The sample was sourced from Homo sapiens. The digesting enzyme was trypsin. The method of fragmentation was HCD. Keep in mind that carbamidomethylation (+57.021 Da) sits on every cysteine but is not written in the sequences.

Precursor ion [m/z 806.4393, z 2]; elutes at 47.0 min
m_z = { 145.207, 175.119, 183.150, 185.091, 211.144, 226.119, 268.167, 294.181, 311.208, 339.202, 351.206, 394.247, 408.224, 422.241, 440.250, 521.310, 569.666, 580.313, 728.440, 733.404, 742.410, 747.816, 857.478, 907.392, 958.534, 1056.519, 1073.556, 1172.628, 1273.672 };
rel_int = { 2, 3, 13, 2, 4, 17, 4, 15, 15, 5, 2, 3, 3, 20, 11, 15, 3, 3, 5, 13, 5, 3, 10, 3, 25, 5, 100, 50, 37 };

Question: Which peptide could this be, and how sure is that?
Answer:
- AGPLTVN(+0.98)TEAQQLLR (99%)

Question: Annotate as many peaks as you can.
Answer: 1073.556 [y9], 1172.628 [y10], 1273.672 [y11], 958.534 [y8], 422.241 [b5-H2O], 226.119 [b3], 521.310 [b6-H2O], 311.208 [a4], 183.150 [internal-PL-CO], 733.404 [y13-H2O++], 440.250 [b5], 857.478 [y7], 728.440 [y6], 339.202 [b4], 742.410 [y13++], 1056.519 [y9-NH3], 211.144 [internal-PL], 268.167 [internal-GPL], 175.119 [y1]

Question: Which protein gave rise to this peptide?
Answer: Forkhead box protein J1 (FOXJ1, Q92949), residues 238 to 252.

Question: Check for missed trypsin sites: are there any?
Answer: There are none.

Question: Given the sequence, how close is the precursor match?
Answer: The calculated value is m/z 806.4387, and the resulting error is +0.8 ppm.

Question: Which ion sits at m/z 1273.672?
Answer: The ion y11 accounts for m/z 1273.672: the last 11 residues (TVNTEAQQLLR), charge 1+.